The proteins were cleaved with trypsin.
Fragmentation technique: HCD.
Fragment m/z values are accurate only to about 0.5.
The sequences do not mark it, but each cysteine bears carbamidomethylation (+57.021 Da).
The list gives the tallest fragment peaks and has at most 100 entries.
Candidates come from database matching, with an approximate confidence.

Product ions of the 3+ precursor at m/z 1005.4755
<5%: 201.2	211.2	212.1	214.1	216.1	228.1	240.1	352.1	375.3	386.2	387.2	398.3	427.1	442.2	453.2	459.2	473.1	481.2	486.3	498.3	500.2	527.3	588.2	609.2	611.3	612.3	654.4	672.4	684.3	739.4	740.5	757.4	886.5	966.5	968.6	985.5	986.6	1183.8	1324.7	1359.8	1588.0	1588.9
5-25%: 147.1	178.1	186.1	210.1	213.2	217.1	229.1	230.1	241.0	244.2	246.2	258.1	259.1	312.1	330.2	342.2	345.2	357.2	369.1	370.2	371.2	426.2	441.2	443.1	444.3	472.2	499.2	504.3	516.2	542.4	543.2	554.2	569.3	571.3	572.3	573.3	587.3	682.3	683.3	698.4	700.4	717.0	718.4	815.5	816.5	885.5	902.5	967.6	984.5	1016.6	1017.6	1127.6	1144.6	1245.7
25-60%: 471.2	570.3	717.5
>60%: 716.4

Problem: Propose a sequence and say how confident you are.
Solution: QEEEALGQVTDQVEVNTQNSVPDEEVK
Match confidence: firm

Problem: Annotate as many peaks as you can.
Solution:
* 147.1 = y1
* 240.1 = b2-H2O
* 241.0 = b2-NH3
* 246.2 = y2
* 258.1 = b2
* 370.2 = b3-NH3
* 375.3 = y3
* 387.2 = b3
* 486.3 = y4-H2O
* 498.3 = b4-H2O
* 499.2 = b4-NH3
* 500.2 = b4-NH3 isotope
* 504.3 = y4
* 516.2 = b4
* 569.3 = b5-H2O
* 570.3 = b5-NH3
* 571.3 = b5-NH3 isotope
* 587.3 = b5
* 588.2 = b5 isotope
* 682.3 = b6-H2O
* 698.4 = y6-H2O
* 700.4 = b6
* 716.4 = y6
* 739.4 = b7-H2O
* 757.4 = b7
* 815.5 = y7
* 816.5 = y7 isotope
* 902.5 = y8
* 966.5 = b9-H2O
* 984.5 = b9
* 985.5 = b9 isotope
* 1016.6 = y9
* 1017.6 = y9 isotope
* 1127.6 = y10-NH3
* 1144.6 = y10
* 1245.7 = y11
* 1359.8 = y12